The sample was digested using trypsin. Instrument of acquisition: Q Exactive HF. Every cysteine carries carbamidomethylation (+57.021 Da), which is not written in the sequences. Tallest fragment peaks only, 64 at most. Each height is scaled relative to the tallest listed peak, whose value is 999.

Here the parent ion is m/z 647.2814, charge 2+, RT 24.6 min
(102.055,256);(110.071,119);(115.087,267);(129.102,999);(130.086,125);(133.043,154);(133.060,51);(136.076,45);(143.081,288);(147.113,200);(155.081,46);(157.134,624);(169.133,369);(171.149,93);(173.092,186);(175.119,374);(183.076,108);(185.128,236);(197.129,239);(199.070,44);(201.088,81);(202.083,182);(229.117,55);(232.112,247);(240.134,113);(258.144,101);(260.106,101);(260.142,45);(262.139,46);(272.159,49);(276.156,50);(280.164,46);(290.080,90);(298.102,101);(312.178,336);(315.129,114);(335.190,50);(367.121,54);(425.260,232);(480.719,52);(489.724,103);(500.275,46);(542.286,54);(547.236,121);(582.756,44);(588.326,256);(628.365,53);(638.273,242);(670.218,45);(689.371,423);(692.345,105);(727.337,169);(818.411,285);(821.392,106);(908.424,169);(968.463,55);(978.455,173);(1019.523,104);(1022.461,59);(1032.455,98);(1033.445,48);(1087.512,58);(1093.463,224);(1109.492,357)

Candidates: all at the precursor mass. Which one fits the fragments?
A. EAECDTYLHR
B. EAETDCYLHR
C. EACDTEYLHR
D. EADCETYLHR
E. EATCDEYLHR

EADCETYLHR, candidate D. b and y ions that find a matching peak: 9 for A, 8 for B, 9 for C, 12 for D and 8 for E.

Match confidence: secure
Peak assignments:
- a1, 102.055
- imm. H, 110.071
- imm. C(cam), 133.043
- imm. Y, 136.076
- a2, 173.092
- y1, 175.119
- b2-H2O, 183.076
- b2, 201.088
- b3-H2O, 298.102
- y2, 312.178
- y3, 425.260
- y7-H2O++, 480.719
- y7++, 489.724
- y8++, 547.236
- y9++, 582.756
- y4, 588.326
- precursor-H2O++, 638.273
- y5, 689.371
- y6, 818.411
- y7, 978.455
- y8, 1093.463